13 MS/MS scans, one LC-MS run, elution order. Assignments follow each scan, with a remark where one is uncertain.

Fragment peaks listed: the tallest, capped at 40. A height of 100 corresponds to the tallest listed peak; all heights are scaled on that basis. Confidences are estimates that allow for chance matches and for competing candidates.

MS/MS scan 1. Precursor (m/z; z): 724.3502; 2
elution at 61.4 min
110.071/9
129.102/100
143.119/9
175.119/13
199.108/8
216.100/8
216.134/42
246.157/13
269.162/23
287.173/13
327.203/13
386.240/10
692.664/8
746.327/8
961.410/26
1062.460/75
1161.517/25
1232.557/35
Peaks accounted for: y1 (175.119) | b2-NH3 (199.108) | int. TN (216.100) | b2 (216.134) | b3-H2O (269.162) | b3 (287.173) | b4 (386.240) | y5 (746.327) | y7 (961.410) | y8 (1062.460) | y9 (1161.517) | y10 (1232.557)
Rank 1: SKAVTNTY[+79.9663]LQSR, very strong, 99%

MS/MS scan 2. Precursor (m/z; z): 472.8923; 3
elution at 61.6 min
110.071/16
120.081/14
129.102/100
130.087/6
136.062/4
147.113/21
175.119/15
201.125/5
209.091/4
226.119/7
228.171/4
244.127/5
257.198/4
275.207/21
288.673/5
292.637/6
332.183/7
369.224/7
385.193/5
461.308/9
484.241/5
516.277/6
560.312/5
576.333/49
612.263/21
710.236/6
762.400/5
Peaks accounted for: y1-H2O (129.102) | y1-NH3 (130.087) | y1 (147.113) | b2-H2O (226.119) | b2 (244.127) | y2-H2O (257.198) | y2 (275.207) | y5 2+ (288.673) | y4 (461.308) | y5 (576.333) | b6-H2O (710.236)
Rank 1: DKTS[+79.9663]DTLDSVKK, weak, 50% / DKT[+79.9663]SDTLDSVKK, very weak, 30% / DKTSDT[+79.9663]LDSVKK, very weak, 10%
Localization is not certain.

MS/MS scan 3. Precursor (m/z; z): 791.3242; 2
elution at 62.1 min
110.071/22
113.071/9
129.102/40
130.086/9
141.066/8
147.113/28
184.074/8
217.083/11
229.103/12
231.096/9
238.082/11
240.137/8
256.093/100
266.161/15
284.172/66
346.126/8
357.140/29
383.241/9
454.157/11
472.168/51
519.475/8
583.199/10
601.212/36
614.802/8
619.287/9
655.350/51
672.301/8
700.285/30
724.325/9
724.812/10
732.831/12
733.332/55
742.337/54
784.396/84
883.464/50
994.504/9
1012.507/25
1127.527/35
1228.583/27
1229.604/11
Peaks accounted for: imm(H) (110.071) | y1-H2O (129.102) | y1-NH3 (130.086) | b2-H3PO4 (141.066) | y1 (147.113) | int. DT (217.083) | b3-H3PO4 (256.093) | y2-H2O (266.161) | y2 (284.172) | int. TDE (346.126) | b4-H3PO4 (357.140) | y3 (383.241) | b5-H3PO4 (472.168) | b6-H3PO4 (601.212) | y11 2+ (614.802) | y6 (655.350) | y12 2+ (672.301) | b7-H3PO4 (700.285) | parent-H3PO4 2+ (742.337) | y7 (784.396) | y8 (883.464) | y9-H2O (994.504) | y9 (1012.507) | y10 (1127.527) | y11 (1228.583)
Rank 1: S[+79.9663]ADTDEVESNAVHK, very strong, 99%

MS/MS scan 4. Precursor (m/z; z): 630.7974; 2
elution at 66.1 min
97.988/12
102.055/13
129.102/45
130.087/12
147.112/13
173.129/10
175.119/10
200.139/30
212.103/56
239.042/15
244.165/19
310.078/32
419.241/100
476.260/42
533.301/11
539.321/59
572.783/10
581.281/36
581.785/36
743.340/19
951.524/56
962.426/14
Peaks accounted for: imm(E) (102.055) | y1-H2O (129.102) | y1-NH3 (130.087) | y1 (147.112) | b3-H3PO4 (212.103) | b2 (239.042) | y2 (244.165) | b3 (310.078) | y9 2+ (476.260) | y5 (539.321)
Rank 1: S[+79.9663]AAPSEVPPTPK, strong, 90%

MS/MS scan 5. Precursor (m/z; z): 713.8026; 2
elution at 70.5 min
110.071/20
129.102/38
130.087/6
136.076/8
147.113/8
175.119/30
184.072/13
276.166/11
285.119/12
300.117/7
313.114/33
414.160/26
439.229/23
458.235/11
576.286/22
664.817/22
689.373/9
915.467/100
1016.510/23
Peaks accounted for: imm(H) (110.071) | imm(Y) (136.076) | y1 (175.119) | b2-H3PO4 (184.072) | y2 (276.166) | b3-H3PO4 (313.114) | b4-H3PO4 (414.160) | y3 (439.229) | y7 2+ (458.235) | y4 (576.286) | parent-H3PO4 2+ (664.817) | y5 (689.373) | y7 (915.467) | y8 (1016.510)
Rank 1: NS[+79.9663]ETPELHYTR, strong, 95%

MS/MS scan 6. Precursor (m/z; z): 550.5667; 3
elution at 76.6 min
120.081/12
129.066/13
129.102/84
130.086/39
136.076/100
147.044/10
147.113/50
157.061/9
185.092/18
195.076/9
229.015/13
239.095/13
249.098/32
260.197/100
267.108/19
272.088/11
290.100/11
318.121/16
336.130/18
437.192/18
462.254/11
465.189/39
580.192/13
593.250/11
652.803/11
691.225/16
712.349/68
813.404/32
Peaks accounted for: imm(F) (120.081) | y1-H2O (129.102) | y1-NH3 (130.086) | imm(Y) (136.076) | y1 (147.113) | b2-H2O (249.098) | y2 (260.197) | b2 (267.108) | int. SSD-H2O (272.088) | int. SSD (290.100) | b3-H3PO4 (336.130) | y4 (462.254) | int. HS[+79.9663]FQ (580.192) | b5-H2O (691.225) | y6 (712.349) | y7 (813.404)
Rank 1: EHS[+79.9663]FQQTYSSDLK, very strong, 99%

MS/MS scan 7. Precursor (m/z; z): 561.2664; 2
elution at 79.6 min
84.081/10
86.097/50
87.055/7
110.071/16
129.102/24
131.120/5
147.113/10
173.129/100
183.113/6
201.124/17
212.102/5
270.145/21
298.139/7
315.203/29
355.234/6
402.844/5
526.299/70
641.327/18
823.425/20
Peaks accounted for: imm(K-NH3) (84.081) | imm(L/I) (86.097) | imm(N) (87.055) | y1-H2O (129.102) | y1 (147.113) | a2 (173.129) | b2-H2O (183.113) | b2 (201.124) | int. PN (212.102) | b3-H3PO4 (270.145) | y3 (315.203) | y5 (526.299) | y6 (641.327) | y8-H3PO4 (823.425)
Rank 1: SLS[+79.9663]LDPNPAK, strong, 95%

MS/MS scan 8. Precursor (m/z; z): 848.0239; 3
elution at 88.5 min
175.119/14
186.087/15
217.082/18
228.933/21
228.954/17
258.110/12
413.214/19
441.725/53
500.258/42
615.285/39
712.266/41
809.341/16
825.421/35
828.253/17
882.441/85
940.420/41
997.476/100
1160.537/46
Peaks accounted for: y1 (175.119) | int. SE (217.082) | int. EQ (258.110) | y7 2+ (413.214) | y8 2+ (441.725) | y4 (500.258) | y5 (615.285) | y7 (825.421) | b7 (828.253) | y8 (882.441) | b9-H3PO4 (940.420) | y9 (997.476) | y10 (1160.537)
Rank 1: SSAHS[+79.9663]DYPISEQYDGPLDSTHR, weak, 45% / SS[+79.9663]AHSDYPISEQYDGPLDSTHR, very weak, 25% / S[+79.9663]SAHSDYPISEQYDGPLDSTHR, very weak, 15% / SSAHSDY[+79.9663]PISEQYDGPLDSTHR, very weak, 5%
Localization is not certain.

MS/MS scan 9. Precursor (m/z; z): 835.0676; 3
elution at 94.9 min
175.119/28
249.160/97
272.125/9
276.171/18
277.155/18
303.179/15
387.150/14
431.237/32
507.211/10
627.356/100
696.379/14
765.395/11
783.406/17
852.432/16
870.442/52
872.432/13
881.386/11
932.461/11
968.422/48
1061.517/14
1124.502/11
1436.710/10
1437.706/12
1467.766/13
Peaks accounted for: y1 (175.119) | a2 (249.160) | int. DGV (272.125) | int. FK (276.171) | b2 (277.155) | y2 (303.179) | int. DDGV (387.150) | y3 (431.237) | b4 (507.211) | y5 (627.356) | y6-H3PO4 (696.379) | y7-H3PO4 (783.406) | y8-H3PO4 (870.442) | y7 (881.386) | y8 (968.422) | y10 (1124.502) | b14 (1436.710) | b14 13C (1437.706) | y15-H3PO4 (1467.766)
Rank 1: YLDDGVFKPTAATGVSSS[+79.9663]PVQQR, very strong, 98%

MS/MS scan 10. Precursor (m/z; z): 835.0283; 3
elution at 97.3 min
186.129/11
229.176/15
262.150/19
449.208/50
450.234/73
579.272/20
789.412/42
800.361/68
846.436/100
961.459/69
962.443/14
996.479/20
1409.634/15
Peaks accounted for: y2 (262.150) | b8 2+ (449.208) | y4 (450.234) | y5 (579.272) | y7 (789.412) | b7 (800.361) | y8 (846.436) | y9 (961.459) | b9 (996.479) | y13-H3PO4 (1409.634)
Rank 1: SPSHLDYPVSES[+79.9663]YDGPLESTSR, weak, 60% / SPSHLDYPVS[+79.9663]ESYDGPLESTSR, very weak, 30%
Localization is not certain.

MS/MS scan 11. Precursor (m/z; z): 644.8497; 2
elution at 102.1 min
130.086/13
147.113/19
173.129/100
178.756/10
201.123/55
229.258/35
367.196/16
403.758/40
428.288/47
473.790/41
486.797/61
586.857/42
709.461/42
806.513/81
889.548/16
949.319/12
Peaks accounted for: y1-NH3 (130.086) | y1 (147.113) | a2 (173.129) | b2 (201.123) | y8 2+ (403.758) | y4 (428.288) | y7 (709.461) | y8 (806.513) | y9-H3PO4 (889.548)
Rank 1: SLTT[+79.9663]PPLAPALK, strong, 95%

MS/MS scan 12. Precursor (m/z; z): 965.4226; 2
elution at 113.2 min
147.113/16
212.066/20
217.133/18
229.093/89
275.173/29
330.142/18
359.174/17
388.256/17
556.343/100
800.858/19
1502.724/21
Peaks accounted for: y1 (147.113) | b2-NH3 (212.066) | b2 (229.093) | y3 (275.173) | b3 (330.142) | int. PFN (359.174) | y4 (388.256) | y6 (556.343) | y15 2+ (800.858) | y15-H3PO4 (1502.724)
Rank 1: NNTPFNAS[+79.9663]DDAFPALGAK, strong, 90%

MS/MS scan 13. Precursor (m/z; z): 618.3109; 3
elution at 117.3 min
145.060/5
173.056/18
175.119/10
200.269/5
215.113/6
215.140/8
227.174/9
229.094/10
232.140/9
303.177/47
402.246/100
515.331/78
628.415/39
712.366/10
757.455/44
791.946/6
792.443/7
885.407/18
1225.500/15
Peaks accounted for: a2 (145.060) | b2 (173.056) | y1 (175.119) | y2-NH3 (215.113) | int. LT (215.140) | int. LL (227.174) | y2 (232.140) | y3 (303.177) | y4 (402.246) | y5 (515.331) | y6 (628.415) | y12 2+ (712.366) | y7 (757.455) | y15-H3PO4 2+ (791.946) | y15-H3PO4 2+ 13C (792.443) | b9-H3PO4 (885.407) | b11 (1225.500)
Rank 1: GDGSLTRS[+79.9663]EIELLVAGR, weak, 50% / GDGSLT[+79.9663]RSEIELLVAGR, very weak, 30% / GDGS[+79.9663]LTRSEIELLVAGR, very weak, 15%
Localization is not certain.

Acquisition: Sample organism: Caenorhabditis elegans. Proteins were digested with trypsin. The mass spectrometer used was Q Exactive HF, with HCD as the fragmentation method.